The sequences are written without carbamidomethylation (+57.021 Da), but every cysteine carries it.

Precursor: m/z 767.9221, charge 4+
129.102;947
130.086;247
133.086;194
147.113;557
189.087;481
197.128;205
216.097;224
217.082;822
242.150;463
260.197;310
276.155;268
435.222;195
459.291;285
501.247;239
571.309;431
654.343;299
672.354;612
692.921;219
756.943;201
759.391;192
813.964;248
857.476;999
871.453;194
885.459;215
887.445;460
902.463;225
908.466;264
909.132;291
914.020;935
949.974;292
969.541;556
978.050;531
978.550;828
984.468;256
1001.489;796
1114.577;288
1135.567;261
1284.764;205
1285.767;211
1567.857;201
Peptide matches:
1) KAEELTSQNIQLSNEVTLLRNEVAQLK [99%]
Modified residues: none; Molecular formula: C131H226N38O46; Calculated mass: 3067.6513 Da; Error: +2.6 ppm; Protein's organism: Homo sapiens
Ion assignments: y1-H2O = 129.102, y1-NH3 = 130.086, y1 = 147.113, int. TS = 189.087, int. SQ = 216.097, int. IQ = 242.150, y2 = 260.197, b8-H2O++ = 435.222, y4 = 459.291, b9++ = 501.247, b5 = 571.309, b6-H2O = 654.343, b6 = 672.354, y13++ = 756.943, b7 = 759.391, y14++ = 813.964, y15++ = 857.476, b8 = 887.445, y16++ = 914.020, y17-NH3++ = 969.541, y17++ = 978.050, y17++ M+1 = 978.550, b9-NH3 = 984.468, b9 = 1001.489, b10 = 1114.577, y11 = 1284.764, y11 M+1 = 1285.767

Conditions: Material from Homo sapiens was analysed. Conditions of this sample: clinical group: histologically normal; time: fetal; material: ovary; extract: basic reversed-phase peptide fractionation; method: basic reversed-phase fractionation, LTQ Orbitrap Elite; fraction: 22. Cleavage enzyme: trypsin. Peptide fragmentation: HCD.